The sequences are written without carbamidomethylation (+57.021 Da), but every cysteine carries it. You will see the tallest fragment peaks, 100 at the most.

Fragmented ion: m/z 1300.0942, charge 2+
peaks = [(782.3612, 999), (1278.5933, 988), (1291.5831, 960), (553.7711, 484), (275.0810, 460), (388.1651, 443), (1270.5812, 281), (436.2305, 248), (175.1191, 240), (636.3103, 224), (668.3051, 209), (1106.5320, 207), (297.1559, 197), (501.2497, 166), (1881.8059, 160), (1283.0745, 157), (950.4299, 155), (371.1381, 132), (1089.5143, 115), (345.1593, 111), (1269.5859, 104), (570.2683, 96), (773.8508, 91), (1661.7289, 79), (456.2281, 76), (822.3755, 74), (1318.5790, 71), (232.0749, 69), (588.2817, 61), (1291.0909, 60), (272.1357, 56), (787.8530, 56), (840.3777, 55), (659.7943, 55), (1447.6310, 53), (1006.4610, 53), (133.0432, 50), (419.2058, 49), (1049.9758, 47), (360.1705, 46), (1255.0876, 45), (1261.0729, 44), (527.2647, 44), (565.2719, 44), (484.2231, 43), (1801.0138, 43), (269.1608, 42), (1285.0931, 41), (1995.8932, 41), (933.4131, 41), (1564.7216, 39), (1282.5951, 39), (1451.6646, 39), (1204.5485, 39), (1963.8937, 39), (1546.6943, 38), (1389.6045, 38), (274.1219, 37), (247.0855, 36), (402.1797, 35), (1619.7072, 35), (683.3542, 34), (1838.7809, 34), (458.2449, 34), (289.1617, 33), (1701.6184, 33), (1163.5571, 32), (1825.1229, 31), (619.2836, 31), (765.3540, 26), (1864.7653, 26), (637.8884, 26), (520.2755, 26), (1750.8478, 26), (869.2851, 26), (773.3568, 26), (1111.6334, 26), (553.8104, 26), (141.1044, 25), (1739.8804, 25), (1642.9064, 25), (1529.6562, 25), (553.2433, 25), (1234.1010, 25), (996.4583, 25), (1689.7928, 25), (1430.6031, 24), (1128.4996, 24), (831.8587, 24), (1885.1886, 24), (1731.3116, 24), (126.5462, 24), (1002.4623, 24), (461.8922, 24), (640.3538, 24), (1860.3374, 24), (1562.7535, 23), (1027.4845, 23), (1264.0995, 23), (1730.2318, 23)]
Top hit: (carb)-ACLISLGYDVENDRQGEAEFNR, probability 99%
PTMs: carbamylation on the N-terminus
Elemental formula: C108H167N33O40S
Error: -1.2 ppm
Intensity explained: 58%
From protein: Alpha-actinin-4 (ACTN4, O43707)
Protein's organism: Homo sapiens
Order not fixed by the main ion series: A1-C2, L6-D9, V10-E11, N12-D13
Marked peaks: 175.1191 -> y1 +R | 289.1617 -> y2 +N | 436.2305 -> y3 +F | 565.2719 -> y4 +E | 636.3103 -> y5 +A | 765.3540 -> y6 +E | 822.3755 -> y7 +G | 950.4299 -> y8 +Q | 1106.5320 -> y9 +R | 668.3051 -> y11²⁺ +ND | 782.3612 -> y13²⁺ +VE | 1006.4610 -> y17²⁺ | 1049.9758 -> y18²⁺ +S | 275.0810 -> b2 +(carb)-AC | 388.1651 -> b3 +L | 501.2497 -> b4 +I | 588.2817 -> b5 +S | 1963.8937 -> b17 | 272.1357 -> y2-NH3 | 419.2058 -> y3-NH3 | 619.2836 -> y5-NH3 | 933.4131 -> y8-NH3 | 1089.5143 -> y9-NH3 | 1318.5790 -> y11-NH3 | 659.7943 -> y11-NH3²⁺ | 1447.6310 -> y12-NH3 | 1546.6943 -> y13-NH3 | 773.3568 -> y13-H2O²⁺ | 773.8508 -> y13-NH3²⁺ | 1661.7289 -> y14-NH3 | 1881.8059 -> y16-NH3 | 570.2683 -> b5-H2O | 683.3542 -> b6-H2O | 247.0855 -> a2 | 360.1705 -> a3 | 1291.0909 -> precursor-H2O²⁺ | 1291.5831 -> precursor-NH3²⁺ | 274.1219 -> internal CL | 133.0432 -> immonium C(cam)

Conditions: This one is from Homo sapiens. Sample details: clinical group: histologically normal; time: adult; material: CD4+ T cells; extract: basic reversed-phase peptide fractionation; method: basic reversed-phase fractionation, LTQ Orbitrap Elite; fraction: 07. Digested with trypsin. For these spectra the fragmentation method was HCD.